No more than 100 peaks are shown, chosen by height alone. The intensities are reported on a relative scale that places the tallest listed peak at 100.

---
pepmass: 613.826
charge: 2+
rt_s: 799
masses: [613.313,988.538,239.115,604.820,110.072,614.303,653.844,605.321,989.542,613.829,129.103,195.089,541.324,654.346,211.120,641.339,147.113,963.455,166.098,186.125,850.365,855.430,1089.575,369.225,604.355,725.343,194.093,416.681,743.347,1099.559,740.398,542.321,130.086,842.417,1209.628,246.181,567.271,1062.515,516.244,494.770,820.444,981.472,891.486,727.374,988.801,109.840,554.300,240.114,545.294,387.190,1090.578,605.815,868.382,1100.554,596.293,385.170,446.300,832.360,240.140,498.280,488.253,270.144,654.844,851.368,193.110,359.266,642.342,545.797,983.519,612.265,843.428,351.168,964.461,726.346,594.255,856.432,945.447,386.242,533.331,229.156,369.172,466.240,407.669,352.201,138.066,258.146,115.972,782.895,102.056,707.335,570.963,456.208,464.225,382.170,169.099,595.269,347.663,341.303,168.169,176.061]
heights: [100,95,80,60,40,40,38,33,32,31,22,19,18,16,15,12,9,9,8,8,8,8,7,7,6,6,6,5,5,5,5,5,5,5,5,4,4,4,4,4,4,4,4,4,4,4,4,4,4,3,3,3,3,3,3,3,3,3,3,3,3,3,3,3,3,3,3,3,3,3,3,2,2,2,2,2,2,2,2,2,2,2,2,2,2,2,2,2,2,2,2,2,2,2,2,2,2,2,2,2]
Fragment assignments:
988.538: y10
239.115: b2
604.820: precursor-H2O 2+
110.072: imm. H
605.321: precursor-H2O 2+ M+1
989.542: y10 M+1
129.103: y1-H2O
211.120: a2
147.113: y1
963.455: b10-H2O
850.365: b9-H2O
1089.575: y11
130.086: y1-NH3
246.181: y2
1062.515: b11-H2O
494.770: y10 2+
820.444: y8
981.472: b10
891.486: y9
545.294: y11 2+
1090.578: y11 M+1
868.382: b9
385.170: int PATD
446.300: y4
270.144: int TPA
851.368: b9-H2O M+1
359.266: y3
545.797: y11 2+ M+1
964.461: b10-H2O M+1
533.331: y5
229.156: y2-NH3
456.208: int PATDA
382.170: b8-H2O 2+
169.099: int PA
347.663: b7 2+
Top candidate: HTPATDASSLVK
Estimated confidence: 0.99
Other contenders: nothing close
Modifications: none; Elemental formula: C52H87N15O19; Intensity explained: 50%; Cleavages seen: 9 of 11; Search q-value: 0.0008; Protein match: Dissimilatory sulfite reductase beta subunit (SAMN02745219_00873, A0A1M6DA33); Measured neutral mass: 1225.637 Da

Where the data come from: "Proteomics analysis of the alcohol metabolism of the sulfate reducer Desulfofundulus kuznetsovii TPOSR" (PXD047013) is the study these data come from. This one is from Desulfofundulus sp. TPOSR. The sample: strain: TPOSR (DSM 110707); genome: GCF_011393055.1; material: cells; treatment: methanol (20 mM) as electron donor; time: mid-exponential phase. The digesting enzyme was trypsin. Instrument: Orbitrap Exploris 480 (fragmentation by HCD).